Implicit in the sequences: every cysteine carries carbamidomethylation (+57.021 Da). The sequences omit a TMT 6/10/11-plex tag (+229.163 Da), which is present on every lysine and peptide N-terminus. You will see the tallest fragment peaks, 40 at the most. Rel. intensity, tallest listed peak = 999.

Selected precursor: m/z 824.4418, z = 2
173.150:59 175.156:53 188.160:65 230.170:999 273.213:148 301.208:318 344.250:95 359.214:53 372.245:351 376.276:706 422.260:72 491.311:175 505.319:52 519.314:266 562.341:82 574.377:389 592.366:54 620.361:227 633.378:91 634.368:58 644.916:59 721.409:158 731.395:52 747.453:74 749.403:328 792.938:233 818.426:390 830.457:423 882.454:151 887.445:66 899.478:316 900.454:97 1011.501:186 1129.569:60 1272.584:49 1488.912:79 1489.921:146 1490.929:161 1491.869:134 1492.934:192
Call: AATFEHDRDK (likely); else AAFTEHDRDK (long shot)
These differ by one swap of neighbours.
Neutral mass: 1646.869 Da
Interpreted peaks under the best match:
230.170  cleaved tag
273.213  a1
301.208  b1
344.250  a2
372.245  b2
376.276  y1
592.366  a4
620.361  b4
721.409  a5
731.395  b5-H2O
749.403  b5
1011.501  y6-NH3

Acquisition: The origin of the sample is Homo sapiens. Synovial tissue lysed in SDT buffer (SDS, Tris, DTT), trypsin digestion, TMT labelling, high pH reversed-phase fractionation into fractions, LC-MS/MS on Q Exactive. The sample: run type: fraction series; material: synovial tissue; mixed groups: rheumatoid arthritis pools and osteoarthritis pools; extract: high pH reversed-phase peptide fraction. The protein sample was treated with trypsin for digestion. Acquisition details: instrument Q Exactive, fragmentation HCD.